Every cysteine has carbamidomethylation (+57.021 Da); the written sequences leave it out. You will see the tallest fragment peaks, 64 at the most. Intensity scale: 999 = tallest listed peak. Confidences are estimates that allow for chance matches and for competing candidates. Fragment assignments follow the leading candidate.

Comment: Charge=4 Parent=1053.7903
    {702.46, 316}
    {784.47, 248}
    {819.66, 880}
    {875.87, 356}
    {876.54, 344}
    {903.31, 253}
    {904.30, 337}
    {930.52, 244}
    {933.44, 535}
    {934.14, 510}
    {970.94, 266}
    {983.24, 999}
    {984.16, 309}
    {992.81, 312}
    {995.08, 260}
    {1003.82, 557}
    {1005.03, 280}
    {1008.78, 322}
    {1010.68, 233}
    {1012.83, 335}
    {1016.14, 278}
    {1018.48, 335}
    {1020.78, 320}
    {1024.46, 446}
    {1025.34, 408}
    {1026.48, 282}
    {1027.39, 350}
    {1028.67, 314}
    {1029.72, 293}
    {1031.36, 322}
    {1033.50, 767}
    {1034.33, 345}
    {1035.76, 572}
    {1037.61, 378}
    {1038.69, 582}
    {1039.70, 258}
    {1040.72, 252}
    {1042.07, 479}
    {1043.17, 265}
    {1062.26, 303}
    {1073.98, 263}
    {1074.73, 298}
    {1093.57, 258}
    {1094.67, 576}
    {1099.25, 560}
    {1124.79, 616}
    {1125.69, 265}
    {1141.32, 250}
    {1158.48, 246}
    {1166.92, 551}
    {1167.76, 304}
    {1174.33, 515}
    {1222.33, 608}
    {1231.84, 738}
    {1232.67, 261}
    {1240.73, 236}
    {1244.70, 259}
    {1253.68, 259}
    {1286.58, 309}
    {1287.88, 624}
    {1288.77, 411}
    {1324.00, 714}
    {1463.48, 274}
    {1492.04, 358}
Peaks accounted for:
930.52,y8
1093.57,y9 +Y
1073.98,y19^2
1124.79,y20^2 +T
1174.33,y21^2 +V
1231.84,y22^2 +N[Deamidated]
1037.61,b10
1094.67,b11 +G
702.46,b14^2 +HGD
819.66,b16^2 +YA
983.24,b19^2 +LN[Deamidated]V
1033.50,b20^2 +T
1062.26,b21^2 +G
903.31,b26^3
1463.48,b28^2 +FA
1492.04,b29^2 +G
1324.00,y24^2 or b37^3
Proposed peptide: IWARPSAIAAGHGDYALN[Deamidated]VTGPILNFFAGHYDTPYPLPK
Confidence: more likely than not, 75%
Measured neutral mass: 4211.132 Da

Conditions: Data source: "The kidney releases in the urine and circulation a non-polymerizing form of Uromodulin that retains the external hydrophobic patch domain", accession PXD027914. The material is from Homo sapiens. Conditions of this sample: method: Orbitrap Fusion Lumos, trypsin digest, CID. The peptides come from proteins digested with trypsin. These are CID spectra. The fragment scans are low resolution (about ±0.5 m/z).